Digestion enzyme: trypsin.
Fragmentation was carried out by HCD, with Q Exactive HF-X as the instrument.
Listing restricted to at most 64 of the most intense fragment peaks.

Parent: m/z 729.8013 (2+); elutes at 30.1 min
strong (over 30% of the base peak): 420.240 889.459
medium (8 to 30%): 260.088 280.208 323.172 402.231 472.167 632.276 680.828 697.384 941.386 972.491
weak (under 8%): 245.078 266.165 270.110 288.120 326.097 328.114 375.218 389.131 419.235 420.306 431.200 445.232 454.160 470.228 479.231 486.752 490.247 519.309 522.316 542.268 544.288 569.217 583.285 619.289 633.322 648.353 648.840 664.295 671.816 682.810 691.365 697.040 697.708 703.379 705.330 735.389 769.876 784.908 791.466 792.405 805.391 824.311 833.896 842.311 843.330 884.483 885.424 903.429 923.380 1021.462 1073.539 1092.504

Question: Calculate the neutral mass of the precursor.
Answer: Taking the proton mass 1.00728 off the m/z and then multiplying by 2 gives 1457.588 Da.

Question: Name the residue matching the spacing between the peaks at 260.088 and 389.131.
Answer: With a residue mass of 129.043, glutamate (E) matches the gap of 129.043.

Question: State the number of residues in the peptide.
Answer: 14 residues.

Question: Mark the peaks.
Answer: y2 +DK[Label:2H(4)] at 266.165 | y4 +PG at 420.240 | y5 +V at 519.309 | y6 +E at 648.353 | y7 +S at 735.389 | y8 +G at 792.405 | y9 +P at 889.459 | y9^2 at 445.232 | b3 +SGD at 260.088 | b4 +E at 389.131 | y4-H2O at 402.231 | y10-H3PO4 at 972.491 | y10-H3PO4^2 at 486.752 | b5-H3PO4 at 472.167 | b6-H3PO4 at 569.217 | b9-H3PO4 at 842.311 | b10-H3PO4 at 941.386 | int DE at 245.078 | int PGD at 270.110 | int PGSEV at 470.228

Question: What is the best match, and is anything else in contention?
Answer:
1) SGDET[Phospho]PGSEVPGDK[Label:2H(4)]	0.99

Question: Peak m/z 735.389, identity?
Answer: Identity of m/z 735.389: y7 - the last 7 residues (SEVPGDK), charge 1+.

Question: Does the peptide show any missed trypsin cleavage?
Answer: Zero missed sites.

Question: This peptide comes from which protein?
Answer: Heterogeneous nuclear ribonucleoprotein U-like protein 2 (HNRNPUL2, Q1KMD3), residues 161 to 174.